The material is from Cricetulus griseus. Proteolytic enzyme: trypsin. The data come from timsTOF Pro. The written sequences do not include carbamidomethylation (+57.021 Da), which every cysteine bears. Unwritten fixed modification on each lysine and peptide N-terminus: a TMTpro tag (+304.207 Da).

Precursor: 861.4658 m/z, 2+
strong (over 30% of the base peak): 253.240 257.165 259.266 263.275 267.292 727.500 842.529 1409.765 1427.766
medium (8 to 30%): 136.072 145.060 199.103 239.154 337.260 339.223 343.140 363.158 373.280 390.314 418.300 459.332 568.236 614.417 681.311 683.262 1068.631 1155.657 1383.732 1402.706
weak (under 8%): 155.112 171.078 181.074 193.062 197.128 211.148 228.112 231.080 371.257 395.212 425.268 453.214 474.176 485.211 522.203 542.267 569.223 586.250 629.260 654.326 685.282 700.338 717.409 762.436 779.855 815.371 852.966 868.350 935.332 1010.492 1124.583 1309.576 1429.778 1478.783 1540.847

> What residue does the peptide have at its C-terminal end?
Tyrosine, written Y.

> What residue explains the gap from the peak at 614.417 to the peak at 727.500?
The residue matching the gap of 113.083 is leucine or isoleucine (L/I), residue mass 113.084.

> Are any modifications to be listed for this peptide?
No.

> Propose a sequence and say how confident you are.
LPVIDPESGNTLY
Est. probability: 0.99

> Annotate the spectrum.
b1 418.300 | b3 614.417 | b4 727.500 | b5 842.529 | b7 1068.631 | b8 1155.657 | b11 1427.766 | b12 1540.847 | b11-H2O 1409.765